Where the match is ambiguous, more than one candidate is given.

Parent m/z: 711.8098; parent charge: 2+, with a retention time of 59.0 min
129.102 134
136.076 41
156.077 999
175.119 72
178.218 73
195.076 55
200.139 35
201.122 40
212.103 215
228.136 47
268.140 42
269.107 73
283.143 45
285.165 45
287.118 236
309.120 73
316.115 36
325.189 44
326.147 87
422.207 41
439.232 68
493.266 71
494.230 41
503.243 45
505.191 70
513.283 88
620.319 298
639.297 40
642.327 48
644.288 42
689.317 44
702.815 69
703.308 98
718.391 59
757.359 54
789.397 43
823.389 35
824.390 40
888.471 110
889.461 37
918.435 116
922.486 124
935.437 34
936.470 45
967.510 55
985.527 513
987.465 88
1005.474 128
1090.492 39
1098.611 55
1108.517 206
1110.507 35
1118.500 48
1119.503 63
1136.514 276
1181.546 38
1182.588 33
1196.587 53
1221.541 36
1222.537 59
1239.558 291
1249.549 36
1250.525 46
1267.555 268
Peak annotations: 156.077: y1 +H | 287.118: y2 +M | 505.191: y4 +SM | 285.165: b2 +QR | 513.283: b4 +ID | 642.327: b5 +E | 789.397: b6 +F | 918.435: b7 +E | 1005.474: b8 +S | 503.243: b8++ | 1136.514: b9 +M | 1267.555: b10 +M | 269.107: y2-H2O | 268.140: b2-NH3 | 987.465: b8-H2O | 494.230: b8-H2O++ | 1118.500: b9-H2O | 1119.503: b9-NH3 | 1249.549: b10-H2O | 1250.525: b10-NH3 | 1108.517: a9 | 1239.558: a10 | 702.815: parent-H2O++ | 703.308: parent-NH3++
Best match: QRIDEFESMMH [99%]
Monoisotopic mass: 1421.6068 Da | Cleavages seen: 8 of 10 | Protein: Ermin (ERMN, Q8TAM6) | Protein positions: 273-283 | Organism: Homo sapiens | Observed mass: 1421.605 Da | Cleavage: one end was not made by the enzyme

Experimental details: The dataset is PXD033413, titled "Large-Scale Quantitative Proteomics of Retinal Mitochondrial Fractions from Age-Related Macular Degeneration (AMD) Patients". Source species: Homo sapiens. Sample conditions: material: retinal pigment epithelium, organelle-enriched fraction; clinical group: early AMD (Minnesota Grading System stage 2). Enzymatic digestion was performed using trypsin. Note that the instrument was Orbitrap Fusion Lumos.